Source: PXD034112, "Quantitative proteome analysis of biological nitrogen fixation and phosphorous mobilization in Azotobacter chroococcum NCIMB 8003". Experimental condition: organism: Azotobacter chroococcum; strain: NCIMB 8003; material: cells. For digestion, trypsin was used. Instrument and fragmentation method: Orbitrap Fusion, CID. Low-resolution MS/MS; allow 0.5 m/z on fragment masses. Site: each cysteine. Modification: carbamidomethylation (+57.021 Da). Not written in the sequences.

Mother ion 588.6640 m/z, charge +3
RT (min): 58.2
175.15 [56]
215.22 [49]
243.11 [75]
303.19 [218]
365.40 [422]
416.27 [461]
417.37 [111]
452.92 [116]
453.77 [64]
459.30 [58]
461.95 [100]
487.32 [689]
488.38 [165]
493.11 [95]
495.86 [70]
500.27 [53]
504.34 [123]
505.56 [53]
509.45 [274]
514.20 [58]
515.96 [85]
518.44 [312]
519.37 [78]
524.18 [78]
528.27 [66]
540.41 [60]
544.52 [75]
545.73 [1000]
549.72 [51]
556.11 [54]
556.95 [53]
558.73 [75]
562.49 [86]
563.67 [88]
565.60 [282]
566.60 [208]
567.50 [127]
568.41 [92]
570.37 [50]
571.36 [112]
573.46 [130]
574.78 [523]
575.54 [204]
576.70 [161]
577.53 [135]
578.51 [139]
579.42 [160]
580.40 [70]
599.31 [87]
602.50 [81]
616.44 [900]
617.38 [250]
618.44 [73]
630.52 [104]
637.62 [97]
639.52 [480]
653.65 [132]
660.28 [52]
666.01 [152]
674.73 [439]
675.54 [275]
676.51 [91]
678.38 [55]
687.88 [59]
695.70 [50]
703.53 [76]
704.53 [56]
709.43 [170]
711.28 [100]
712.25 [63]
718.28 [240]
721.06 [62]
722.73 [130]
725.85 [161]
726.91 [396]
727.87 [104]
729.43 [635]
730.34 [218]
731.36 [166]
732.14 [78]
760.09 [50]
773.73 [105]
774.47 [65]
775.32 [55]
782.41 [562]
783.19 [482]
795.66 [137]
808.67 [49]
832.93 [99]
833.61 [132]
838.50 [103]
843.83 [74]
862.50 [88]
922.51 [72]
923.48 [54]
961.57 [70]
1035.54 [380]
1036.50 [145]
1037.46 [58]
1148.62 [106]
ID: VTEESKFTIIEALQR, probability 99%
Chemical formula: C78H130N20O26
Theoretical neutral mass: 1762.9465 Da
Share of listed intensity explained: 56%
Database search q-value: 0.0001
Observed mass: 1762.970 Da
Ion assignments:
m/z 175.15: y1
m/z 303.19: y2
m/z 365.40: y6(2+)
m/z 416.27: y3
m/z 417.37: y3 13C
m/z 452.92: b8-H2O(2+)
m/z 459.30: b4
m/z 461.95: b8(2+)
m/z 487.32: y4
m/z 488.38: y4 13C
m/z 509.45: b9-H2O(2+)
m/z 518.44: b9(2+)
m/z 528.27: b5-H2O
m/z 545.73: y9(2+)
m/z 574.78: b10(2+)
m/z 599.31: y5-NH3
m/z 616.44: y5
m/z 617.38: y5 13C
m/z 630.52: b11-H2O(2+)
m/z 639.52: b11(2+)
m/z 653.65: y11(2+)
m/z 666.01: b12-H2O(2+)
m/z 674.73: b12(2+)
m/z 729.43: y6
m/z 730.34: y6 13C
m/z 782.41: y13(2+)
m/z 795.66: b14(2+)
m/z 832.93: y14(2+)
m/z 922.51: b8
m/z 1035.54: b9
m/z 1036.50: b9 13C
m/z 1148.62: b10